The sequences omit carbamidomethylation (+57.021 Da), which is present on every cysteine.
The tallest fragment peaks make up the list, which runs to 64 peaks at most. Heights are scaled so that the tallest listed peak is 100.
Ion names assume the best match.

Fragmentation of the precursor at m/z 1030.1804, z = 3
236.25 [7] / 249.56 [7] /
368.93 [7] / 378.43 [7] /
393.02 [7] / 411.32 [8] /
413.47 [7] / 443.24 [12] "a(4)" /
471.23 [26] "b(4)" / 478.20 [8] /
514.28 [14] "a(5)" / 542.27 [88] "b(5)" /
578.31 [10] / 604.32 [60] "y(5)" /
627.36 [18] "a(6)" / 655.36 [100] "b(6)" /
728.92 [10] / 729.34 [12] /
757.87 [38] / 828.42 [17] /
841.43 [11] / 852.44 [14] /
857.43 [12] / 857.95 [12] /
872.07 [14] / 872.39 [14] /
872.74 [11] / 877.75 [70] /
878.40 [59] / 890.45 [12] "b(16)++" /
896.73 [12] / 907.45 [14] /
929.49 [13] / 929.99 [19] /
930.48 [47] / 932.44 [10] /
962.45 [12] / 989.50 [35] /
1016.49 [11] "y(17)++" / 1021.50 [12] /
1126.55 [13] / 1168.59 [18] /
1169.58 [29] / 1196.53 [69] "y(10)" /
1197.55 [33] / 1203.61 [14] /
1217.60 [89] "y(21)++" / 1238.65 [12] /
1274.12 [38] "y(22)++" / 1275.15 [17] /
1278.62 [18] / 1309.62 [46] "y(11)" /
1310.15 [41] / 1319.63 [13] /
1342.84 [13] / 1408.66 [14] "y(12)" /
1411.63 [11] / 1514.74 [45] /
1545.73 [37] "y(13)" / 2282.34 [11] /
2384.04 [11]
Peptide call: LGYHAIPSMSHVHLHVISQDFDSPCLK, fairly confident
Elemental formula: C138H210N38O39S2
Calculated monoisotopic mass: 3087.5059 Da
Precursor error: +4.4 ppm
Protein: Aprataxin (APTX, Q7Z2E3)
Order not fixed by the main ion series: L1-H4, P7-S10, H11-L14, S18-D22, S23-K27

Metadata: The specimen is from Homo sapiens. Sample details: strain: U2OS; treatment: untreated; time: 0 h; extract: His10-SUMO-2 conjugate purification (denaturing). The protease here was trypsin. Peptides were fragmented with HCD.